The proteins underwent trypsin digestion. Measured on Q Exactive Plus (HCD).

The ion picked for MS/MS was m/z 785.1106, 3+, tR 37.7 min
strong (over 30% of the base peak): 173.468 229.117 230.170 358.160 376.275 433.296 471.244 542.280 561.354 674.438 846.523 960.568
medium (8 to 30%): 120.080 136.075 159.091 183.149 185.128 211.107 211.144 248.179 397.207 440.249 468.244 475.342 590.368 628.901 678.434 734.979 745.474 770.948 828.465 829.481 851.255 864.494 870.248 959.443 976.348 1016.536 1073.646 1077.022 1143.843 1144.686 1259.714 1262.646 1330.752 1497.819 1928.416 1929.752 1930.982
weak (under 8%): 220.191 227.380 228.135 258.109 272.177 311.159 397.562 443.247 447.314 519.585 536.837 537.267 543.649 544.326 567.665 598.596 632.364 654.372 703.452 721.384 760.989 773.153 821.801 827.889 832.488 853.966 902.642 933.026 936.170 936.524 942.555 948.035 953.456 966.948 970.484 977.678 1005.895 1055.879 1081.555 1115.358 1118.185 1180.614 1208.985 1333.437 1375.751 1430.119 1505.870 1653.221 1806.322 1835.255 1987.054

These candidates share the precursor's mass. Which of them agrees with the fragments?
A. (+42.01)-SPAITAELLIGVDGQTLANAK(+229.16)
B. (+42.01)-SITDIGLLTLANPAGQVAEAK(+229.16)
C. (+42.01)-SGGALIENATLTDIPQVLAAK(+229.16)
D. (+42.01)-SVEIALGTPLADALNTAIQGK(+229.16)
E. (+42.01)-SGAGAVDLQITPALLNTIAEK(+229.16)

Best fit: D

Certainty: very high
Annotation:
y1+ 376.275
y2+ 433.296
y3+ 561.354
y4+ 674.438
y5+ 745.474
y6+ 846.523
y7+ 960.568
y8+ 1073.646
y9+ 1144.686
y10+ 1259.714
y11+ 1330.752
y13++ 770.948
b2+ 229.117
b3+ 358.160
b4+ 471.244
b5+ 542.280
y3-NH3+ 544.326
y7-H2O+ 942.555
b2-H2O+ 211.107
b14-H2O+ 1375.751
a4+ 443.247
PL-CO internal 183.149
IA internal 185.128
PL internal 211.144
LN internal 228.135
ADA internal 258.109
PLAD internal 397.207
PLADA internal 468.244
cleaved tag 230.170